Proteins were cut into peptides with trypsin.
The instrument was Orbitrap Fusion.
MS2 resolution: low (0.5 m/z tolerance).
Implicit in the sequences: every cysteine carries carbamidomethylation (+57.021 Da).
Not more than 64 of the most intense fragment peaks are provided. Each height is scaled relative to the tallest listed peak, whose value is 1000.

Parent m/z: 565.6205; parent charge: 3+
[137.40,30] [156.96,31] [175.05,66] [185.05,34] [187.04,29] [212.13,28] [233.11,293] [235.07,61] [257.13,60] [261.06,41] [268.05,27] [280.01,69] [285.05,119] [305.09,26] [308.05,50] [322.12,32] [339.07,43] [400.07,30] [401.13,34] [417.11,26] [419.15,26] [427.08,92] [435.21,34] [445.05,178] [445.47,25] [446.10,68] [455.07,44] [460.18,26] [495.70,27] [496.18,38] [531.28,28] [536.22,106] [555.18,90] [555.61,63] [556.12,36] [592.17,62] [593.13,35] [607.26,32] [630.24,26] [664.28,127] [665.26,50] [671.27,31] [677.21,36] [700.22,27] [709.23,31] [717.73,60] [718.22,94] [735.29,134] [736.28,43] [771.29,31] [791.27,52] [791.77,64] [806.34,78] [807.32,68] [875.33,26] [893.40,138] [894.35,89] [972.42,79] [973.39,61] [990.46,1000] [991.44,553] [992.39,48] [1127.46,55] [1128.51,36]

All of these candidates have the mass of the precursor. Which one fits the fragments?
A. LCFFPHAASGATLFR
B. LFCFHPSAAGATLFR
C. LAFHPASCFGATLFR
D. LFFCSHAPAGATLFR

Candidate B.

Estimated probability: 99%
Fragment ions:
mz,ion
175.05,y1
233.11,a2
261.06,b2
285.05,b4++
305.09,y2-NH3
322.12,y2
435.21,y3
445.05,b7++
495.70,y10++
536.22,y4
555.18,y11-H2O++
607.26,y5
664.28,y6
665.26,y6 isotope
717.73,y13++
735.29,y7
736.28,y7 isotope
791.27,y14++
806.34,y8
893.40,y9
894.35,y9 isotope
972.42,y10-H2O
990.46,y10
991.44,y10 isotope
1127.46,y11
1128.51,y11 isotope